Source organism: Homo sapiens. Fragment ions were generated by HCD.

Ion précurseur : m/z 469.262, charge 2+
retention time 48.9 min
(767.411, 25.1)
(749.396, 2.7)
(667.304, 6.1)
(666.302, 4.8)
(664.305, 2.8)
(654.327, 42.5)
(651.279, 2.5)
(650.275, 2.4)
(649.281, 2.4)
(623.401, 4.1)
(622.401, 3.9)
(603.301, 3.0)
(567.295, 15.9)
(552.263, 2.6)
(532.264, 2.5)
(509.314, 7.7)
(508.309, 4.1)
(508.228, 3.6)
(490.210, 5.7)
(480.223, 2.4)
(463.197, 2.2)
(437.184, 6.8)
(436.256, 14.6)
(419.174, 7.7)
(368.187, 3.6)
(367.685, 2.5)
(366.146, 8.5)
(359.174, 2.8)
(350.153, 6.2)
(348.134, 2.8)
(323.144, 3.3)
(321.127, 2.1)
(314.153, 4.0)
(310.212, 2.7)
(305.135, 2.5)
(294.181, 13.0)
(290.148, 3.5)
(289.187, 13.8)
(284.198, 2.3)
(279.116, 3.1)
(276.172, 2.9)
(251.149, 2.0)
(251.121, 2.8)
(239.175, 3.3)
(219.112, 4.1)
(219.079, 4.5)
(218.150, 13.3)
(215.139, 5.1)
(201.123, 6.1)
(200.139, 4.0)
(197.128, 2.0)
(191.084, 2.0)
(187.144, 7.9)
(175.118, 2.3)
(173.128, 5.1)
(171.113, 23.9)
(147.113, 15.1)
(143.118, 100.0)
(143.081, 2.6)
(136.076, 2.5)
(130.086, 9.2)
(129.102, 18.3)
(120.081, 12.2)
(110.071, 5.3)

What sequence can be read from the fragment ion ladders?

The 2+ precursor at m/z 469.262 corresponds to a neutral mass of 936.509 Da.

y ladder, starting at 19.018 for water plus a proton, read from the C-terminus:
y1 147.113: +128.095 = K
y2 218.150: +71.037 = A
y3 289.187: +71.037 = A
y4 436.256: +147.069 = F
y5 567.295: +131.039 = M
y6 654.327: +87.032 = S
y7 767.411: +113.084 = L/I
Remainder from the last y ion to MH+: 170.11 = a mass that would fit A + V, or G + L/I

b series (read from the N-terminus; start 1.007, a proton):
b2 171.113: +170.106 = a mass that would fit A + V, or G + L/I
b3 284.198: +113.085 = L/I

These steps get as far as (170.106 Da)LSMFAAK, leaving the gaps open. L = Leu or Ile.

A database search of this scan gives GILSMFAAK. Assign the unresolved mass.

Gap 170.106 -> GI (170.106)
Calculated mass 936.510 Da; observed 936.509 Da.

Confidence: very high, 99%
Marked peaks: y1 = 147.113, y2 = 218.150, y3 = 289.187, y4 = 436.256, y5 = 567.295, y6 = 654.327, y7 = 767.411, b2 = 171.113, b3 = 284.198, y1-H2O = 129.102, y1-NH3 = 130.086, y2-H2O = 200.139, y2-NH3 = 201.123, y7-H2O = 749.396, a2 = 143.118, internal AA = 143.081, internal SM-CO = 191.084, internal SM = 219.079, internal FA = 219.112, internal MF-CO = 251.121, internal MF = 279.116, internal FAA = 290.148, internal MFA = 350.153, internal SMF = 366.146, internal SMFA = 437.184, F immonium = 120.081